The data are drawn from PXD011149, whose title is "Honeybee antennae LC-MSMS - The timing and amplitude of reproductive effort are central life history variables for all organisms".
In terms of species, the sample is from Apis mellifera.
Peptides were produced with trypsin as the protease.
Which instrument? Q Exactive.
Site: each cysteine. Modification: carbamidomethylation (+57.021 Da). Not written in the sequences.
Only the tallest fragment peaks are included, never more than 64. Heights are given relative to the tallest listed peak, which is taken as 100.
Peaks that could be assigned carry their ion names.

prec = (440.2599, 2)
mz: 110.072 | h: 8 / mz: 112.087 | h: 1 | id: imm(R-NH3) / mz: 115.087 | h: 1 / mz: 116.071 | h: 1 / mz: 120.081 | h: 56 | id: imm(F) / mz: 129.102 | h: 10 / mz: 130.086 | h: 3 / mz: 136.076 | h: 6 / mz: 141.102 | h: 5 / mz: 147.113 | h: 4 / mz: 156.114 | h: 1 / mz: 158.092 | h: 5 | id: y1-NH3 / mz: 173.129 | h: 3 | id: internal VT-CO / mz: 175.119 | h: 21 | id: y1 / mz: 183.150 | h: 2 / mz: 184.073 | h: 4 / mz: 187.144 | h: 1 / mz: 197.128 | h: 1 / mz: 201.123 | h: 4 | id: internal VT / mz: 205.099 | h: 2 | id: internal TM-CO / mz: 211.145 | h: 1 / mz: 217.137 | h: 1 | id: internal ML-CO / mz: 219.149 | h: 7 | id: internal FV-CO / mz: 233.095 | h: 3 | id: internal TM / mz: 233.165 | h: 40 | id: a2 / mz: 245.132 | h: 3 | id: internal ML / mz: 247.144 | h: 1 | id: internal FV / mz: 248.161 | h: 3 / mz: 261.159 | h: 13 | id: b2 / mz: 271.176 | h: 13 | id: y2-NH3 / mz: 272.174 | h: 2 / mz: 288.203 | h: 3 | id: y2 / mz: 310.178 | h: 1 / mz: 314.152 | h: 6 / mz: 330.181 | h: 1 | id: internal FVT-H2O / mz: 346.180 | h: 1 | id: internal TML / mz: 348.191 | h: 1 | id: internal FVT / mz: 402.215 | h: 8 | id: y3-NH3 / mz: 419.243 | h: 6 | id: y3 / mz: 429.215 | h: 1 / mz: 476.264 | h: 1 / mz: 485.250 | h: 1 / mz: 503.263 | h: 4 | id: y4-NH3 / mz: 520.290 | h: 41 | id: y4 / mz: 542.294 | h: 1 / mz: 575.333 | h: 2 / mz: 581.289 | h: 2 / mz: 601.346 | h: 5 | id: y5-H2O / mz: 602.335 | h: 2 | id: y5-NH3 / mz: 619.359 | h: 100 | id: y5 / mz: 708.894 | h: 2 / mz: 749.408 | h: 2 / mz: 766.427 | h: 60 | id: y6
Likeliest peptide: IFVTMLR
Confidence: 99%
Modified residues: none
Elemental formula: C41H70N10O9S
Precursor error: +0.5 ppm
Cleavages seen: 6 of 6
Protein: Major royal jelly protein 1 (Mrjp1, O18330)
Precursor neutral mass: 878.505 Da
Stretches of unproven order: none